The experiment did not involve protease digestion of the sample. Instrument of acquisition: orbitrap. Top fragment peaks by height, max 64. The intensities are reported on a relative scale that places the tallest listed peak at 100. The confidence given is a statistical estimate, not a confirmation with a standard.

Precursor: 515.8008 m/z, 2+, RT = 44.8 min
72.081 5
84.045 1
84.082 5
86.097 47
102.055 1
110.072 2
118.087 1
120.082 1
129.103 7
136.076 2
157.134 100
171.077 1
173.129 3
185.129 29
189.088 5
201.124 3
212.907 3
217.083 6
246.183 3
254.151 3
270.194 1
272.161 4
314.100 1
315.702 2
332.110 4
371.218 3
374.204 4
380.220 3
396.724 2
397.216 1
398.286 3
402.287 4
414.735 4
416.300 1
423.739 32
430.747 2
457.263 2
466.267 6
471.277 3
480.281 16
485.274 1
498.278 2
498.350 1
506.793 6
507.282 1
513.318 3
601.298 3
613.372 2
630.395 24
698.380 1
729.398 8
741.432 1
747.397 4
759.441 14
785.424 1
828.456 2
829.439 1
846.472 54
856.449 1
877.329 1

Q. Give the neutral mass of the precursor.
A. The expression (m/z − 1.00728) × 2 evaluates to 1029.587 Da.

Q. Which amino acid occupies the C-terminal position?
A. Valine, i.e. V.

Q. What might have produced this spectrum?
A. {"ALSEDIRKV": 0.99}

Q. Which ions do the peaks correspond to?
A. 72.081 (V immonium) | 84.045 (E-H2O immonium) | 84.082 (K-NH3 immonium) | 86.097 (L/I immonium) | 102.055 (E immonium) | 118.087 (y1) | 157.134 (a2) | 173.129 (int(LS-CO)) | 185.129 (b2) | 189.088 (int(SE-CO)) | 201.124 (int(LS)) | 217.083 (int(SE)) | 246.183 (y2) | 254.151 (b3-H2O) | 270.194 (int(IR)) | 272.161 (b3) | 314.100 (int(SED-H2O)) | 315.702 (y5++) | 332.110 (int(SED)) | 371.218 (y6-H2O++) | 380.220 (y6++) | 398.286 (int(IRK)) | 402.287 (y3) | 414.735 (y7-H2O++) | 423.739 (y7++) | 457.263 (b8++) | 471.277 (y8-H2O++) | 480.281 (y8++) | 506.793 (prec-H2O++) | 507.282 (prec-NH3++) | 513.318 (int(DIRK)) | 613.372 (y5-NH3) | 630.395 (y5) | 741.432 (y6-H2O) | 759.441 (y6) | 785.424 (b7) | 828.456 (y7-H2O) | 829.439 (y7-NH3) | 846.472 (y7)

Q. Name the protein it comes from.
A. Rootletin (CROCC, Q5TZA2), residues 252 to 260.

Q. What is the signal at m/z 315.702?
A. At m/z 315.702: y5++, corresponding to the last 5 residues (DIRKV), charge 2+.

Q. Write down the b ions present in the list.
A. b2, b3, b7 and b8.

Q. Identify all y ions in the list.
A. y1, y2, y3, y5, y6, y7 and y8.